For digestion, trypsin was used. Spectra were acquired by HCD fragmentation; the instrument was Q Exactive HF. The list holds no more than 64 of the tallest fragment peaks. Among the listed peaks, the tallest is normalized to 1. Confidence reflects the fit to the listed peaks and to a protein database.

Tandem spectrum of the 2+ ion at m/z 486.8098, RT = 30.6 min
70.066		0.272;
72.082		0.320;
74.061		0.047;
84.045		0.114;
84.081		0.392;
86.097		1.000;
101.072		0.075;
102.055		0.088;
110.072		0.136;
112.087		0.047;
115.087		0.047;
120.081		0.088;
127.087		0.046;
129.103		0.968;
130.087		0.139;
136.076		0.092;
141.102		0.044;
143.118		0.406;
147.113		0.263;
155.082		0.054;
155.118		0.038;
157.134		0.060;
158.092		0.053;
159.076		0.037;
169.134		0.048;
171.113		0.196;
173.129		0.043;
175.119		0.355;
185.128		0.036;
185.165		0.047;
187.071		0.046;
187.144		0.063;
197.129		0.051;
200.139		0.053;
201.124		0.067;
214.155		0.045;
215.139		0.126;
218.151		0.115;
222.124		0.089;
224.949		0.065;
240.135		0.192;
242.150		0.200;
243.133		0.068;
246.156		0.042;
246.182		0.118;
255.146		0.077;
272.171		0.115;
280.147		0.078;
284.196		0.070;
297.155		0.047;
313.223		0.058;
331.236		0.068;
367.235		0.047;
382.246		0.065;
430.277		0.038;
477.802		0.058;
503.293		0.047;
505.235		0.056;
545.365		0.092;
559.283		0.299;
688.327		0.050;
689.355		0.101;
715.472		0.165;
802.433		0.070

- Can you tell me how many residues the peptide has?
  Residue count: 9.

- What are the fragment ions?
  [(147.113, "y1 +K"), (218.151, "y2 +A"), (331.236, "y3 +L"), (545.365, "y5 +TI"), (715.472, "y7 +GI"), (129.103, "y1-H2O"), (130.087, "y1-NH3"), (200.139, "y2-H2O"), (201.124, "y2-NH3"), (313.223, "y3-H2O"), (240.135, "b2-H2O"), (297.155, "b3-H2O"), (102.055, "a1"), (477.802, "parent-H2O++"), (74.061, "Imm-T"), (84.045, "Imm-E-H2O"), (84.081, "Imm-K-NH3"), (86.097, "Imm-L/I")]

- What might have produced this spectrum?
  EKGITILAK (prob. 99%)

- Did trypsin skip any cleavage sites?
  1: after K2.

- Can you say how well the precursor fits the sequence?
  The error is +3.6 ppm, given a calculated m/z of 486.8080.

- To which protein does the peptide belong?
  Large ribosomal subunit assembly factor BipA (typA, A0ABY6IB10), residues 55 to 63.

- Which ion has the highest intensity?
  For m/z 86.097, the assignment is Imm-L/I: the immonium ion of leucine or isoleucine.